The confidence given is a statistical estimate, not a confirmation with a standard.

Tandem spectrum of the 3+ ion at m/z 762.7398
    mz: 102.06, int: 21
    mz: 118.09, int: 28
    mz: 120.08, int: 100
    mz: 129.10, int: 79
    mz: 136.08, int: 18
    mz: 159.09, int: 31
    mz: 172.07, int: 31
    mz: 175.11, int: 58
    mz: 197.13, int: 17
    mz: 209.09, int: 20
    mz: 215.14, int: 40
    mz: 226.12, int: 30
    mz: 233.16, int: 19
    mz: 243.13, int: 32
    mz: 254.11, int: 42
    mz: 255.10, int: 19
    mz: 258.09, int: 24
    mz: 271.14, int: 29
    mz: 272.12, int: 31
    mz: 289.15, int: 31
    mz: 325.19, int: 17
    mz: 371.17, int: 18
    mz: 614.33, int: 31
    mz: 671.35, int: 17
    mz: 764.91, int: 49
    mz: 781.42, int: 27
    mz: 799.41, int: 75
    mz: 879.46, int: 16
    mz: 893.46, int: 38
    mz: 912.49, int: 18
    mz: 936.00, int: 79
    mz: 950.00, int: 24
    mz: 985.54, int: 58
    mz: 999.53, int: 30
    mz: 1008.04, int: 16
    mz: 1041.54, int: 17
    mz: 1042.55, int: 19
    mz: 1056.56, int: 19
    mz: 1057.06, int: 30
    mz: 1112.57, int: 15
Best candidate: NRLTEGQLEAFLRPC(cam)IVNGV, probability 99%
Chemical formula: C99H164N30O30S
Precursor error: +1.1 ppm
Explained intensity: 61%
Bond coverage: 12 of 19
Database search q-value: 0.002
Taxon: Macrostomum lignano
Neutral mass: 2285.198 Da
Termini: one end was not made by the enzyme
Order not fixed by the main ion series: N1-E5, F11-R13, P14-C15
Fragment matches: 102.06 = Imm-E, 118.09 = y1, 120.08 = Imm-F, 172.07 = internal NG, 175.11 = y2, 197.13 = internal LT-H2O, 215.14 = internal LT, 243.13 = internal LE, 258.09 = internal PC(cam), 271.14 = y3-H2O, 272.12 = y3-NH3, 289.15 = y3, 614.33 = b5, 671.35 = b6, 764.91 = b13^2, 799.41 = b7, 893.46 = b15^2, 912.49 = b8, 950.00 = b16^2, 999.53 = b17^2, 1041.54 = b9, 1056.56 = b18^2, 1057.06 = b18^2 M+1, 1112.57 = b10

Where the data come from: The sample is from Macrostomum lignano. Footprint, tail tissue or PNA pull-down proteins reduced (DTT), alkylated (iodoacetamide), digested with trypsin, chymotrypsin, V8, LysC or LysN, ZipTip C18 cleanup; nano-HPLC C18 column coupled to Q Exactive. The sample: strain: DV1. Protease for the digest: trypsin. Spectra from Q Exactive, fragmentation method HCD.